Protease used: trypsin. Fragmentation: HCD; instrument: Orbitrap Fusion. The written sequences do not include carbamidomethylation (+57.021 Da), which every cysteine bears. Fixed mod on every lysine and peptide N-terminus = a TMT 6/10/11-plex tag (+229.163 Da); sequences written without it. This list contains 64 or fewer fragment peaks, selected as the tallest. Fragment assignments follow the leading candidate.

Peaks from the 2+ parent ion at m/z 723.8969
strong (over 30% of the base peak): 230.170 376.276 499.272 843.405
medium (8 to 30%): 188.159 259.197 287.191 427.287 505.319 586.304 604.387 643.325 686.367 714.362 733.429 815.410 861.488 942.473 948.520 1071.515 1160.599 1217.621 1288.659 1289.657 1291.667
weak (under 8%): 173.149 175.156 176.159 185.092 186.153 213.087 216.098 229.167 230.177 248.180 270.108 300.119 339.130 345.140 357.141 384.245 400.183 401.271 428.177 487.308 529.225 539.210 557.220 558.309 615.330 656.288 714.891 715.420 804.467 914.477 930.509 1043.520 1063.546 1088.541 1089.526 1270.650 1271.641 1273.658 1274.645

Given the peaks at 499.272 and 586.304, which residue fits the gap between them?
That is a gap of 87.032, so it matches serine (S) (residue mass 87.032).

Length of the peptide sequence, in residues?
Peptide length = 10 residues.

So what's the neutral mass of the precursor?
By the relation M = (m/z − 1.00728) × 2, M is 1445.779 Da.

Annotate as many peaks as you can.
int. PD-CO at 185.09, int. PD at 213.09, int. SGA at 216.10, intact tag at 230.17, a1 at 259.20, b1 at 287.19, int. PDS at 300.12, int. SGAE at 345.14, int. PDSG at 357.14, y1 at 376.28, b2 at 384.25, int. PDSGA at 428.18, y2-H2O at 487.31, b3 at 499.27, y2 at 505.32, int. PDSGAE at 557.22, a4 at 558.31, b4 at 586.30, y3 at 604.39, a5 at 615.33, b5 at 643.33, a6 at 686.37, b6 at 714.36, p-H2O^2 at 714.89, y4-H2O at 715.42, y4 at 733.43, y5 at 804.47, a7 at 815.41, b7 at 843.41, y6 at 861.49, a8 at 914.48, y7-H2O at 930.51, b8 at 942.47, y7 at 948.52, a9 at 1043.52, y8 at 1063.55, b9 at 1071.52, y9 at 1160.60

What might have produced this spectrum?
#1 GPDSGAEVEK [0.99]

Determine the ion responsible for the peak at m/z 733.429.
m/z 733.429 = y4; the last 4 residues (EVEK), charge 1+.

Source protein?
Microtubule-associated protein 1A (Map1a, P34926), residues 608 to 617; the same sequence is also encoded elsewhere (other genes: 2).

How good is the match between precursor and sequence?
The calculated m/z is 723.8957, so the error is +1.7 ppm.